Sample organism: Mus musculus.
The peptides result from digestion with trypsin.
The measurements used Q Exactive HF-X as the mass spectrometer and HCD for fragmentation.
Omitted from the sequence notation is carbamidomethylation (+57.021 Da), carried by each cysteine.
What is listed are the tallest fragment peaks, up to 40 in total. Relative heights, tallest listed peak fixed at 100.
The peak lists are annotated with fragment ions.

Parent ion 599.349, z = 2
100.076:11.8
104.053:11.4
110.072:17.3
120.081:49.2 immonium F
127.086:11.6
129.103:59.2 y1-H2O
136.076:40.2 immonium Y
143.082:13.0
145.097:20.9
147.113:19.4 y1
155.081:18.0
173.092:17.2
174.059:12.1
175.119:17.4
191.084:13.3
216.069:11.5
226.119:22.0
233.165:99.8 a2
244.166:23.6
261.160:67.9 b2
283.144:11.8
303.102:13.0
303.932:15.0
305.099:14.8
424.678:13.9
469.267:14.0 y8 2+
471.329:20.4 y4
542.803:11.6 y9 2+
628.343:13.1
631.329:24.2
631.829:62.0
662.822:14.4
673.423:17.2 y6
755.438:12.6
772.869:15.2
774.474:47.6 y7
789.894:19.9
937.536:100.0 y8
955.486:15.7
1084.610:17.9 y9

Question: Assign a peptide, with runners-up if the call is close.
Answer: IFYTTTPVKK
Assignment confidence: 0.99

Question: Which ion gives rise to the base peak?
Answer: The peak at m/z 937.536 is the ion y8, which here means the last 8 residues (YTTTPVKK), charge 1+.

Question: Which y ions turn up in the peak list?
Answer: y1, y4, y6, y7, y8 and y9.

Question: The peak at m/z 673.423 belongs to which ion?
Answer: m/z: 673.423 | Ion: y6 | Description: the last 6 residues (TTPVKK), charge 1+

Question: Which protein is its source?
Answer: Endoribonuclease LACTB2 (Lactb2, Q99KR3), residues 274 to 283.